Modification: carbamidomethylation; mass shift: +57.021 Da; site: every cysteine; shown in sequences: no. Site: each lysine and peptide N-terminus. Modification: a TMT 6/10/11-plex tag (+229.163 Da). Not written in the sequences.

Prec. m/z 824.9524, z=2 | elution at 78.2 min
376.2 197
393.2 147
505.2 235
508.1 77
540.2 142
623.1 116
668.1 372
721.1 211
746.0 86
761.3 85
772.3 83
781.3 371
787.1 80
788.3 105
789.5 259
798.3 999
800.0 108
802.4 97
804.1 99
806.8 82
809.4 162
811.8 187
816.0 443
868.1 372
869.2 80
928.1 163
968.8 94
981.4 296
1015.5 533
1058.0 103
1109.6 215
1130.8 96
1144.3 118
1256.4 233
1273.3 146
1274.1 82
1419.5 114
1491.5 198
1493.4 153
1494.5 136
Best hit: YFQIFSEEK (99%)
Modified residues: only the fixed ones; Elemental formula: C73[13C]8H119N13[15N]2O21; Monoisotopic mass: 1647.8914 Da; Mass error: -0.7 ppm; Explained intensity: 56%; Bond coverage: 8 of 8; Neutral mass: 1647.890 Da; Stretches of unproven order: none
Annotated peaks:
mz,ion
376.2,y1
393.2,b1
505.2,y2
508.1,b6²⁺
540.2,b2
668.1,b3
721.1,y4
781.3,b4
816.0,p-H2O²⁺
868.1,y5
869.2,y5 M+1
928.1,b5
981.4,y6
1015.5,b6
1109.6,y7
1144.3,b7
1256.4,y8 or b8-NH3
1273.3,b8
1274.1,b8 M+1

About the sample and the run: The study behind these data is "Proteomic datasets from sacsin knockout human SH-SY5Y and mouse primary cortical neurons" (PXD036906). Organism(s): Mus musculus. The digest was prepared with trypsin. Precursors were fragmented using CID. Low-resolution MS/MS; allow 0.5 m/z on fragment masses.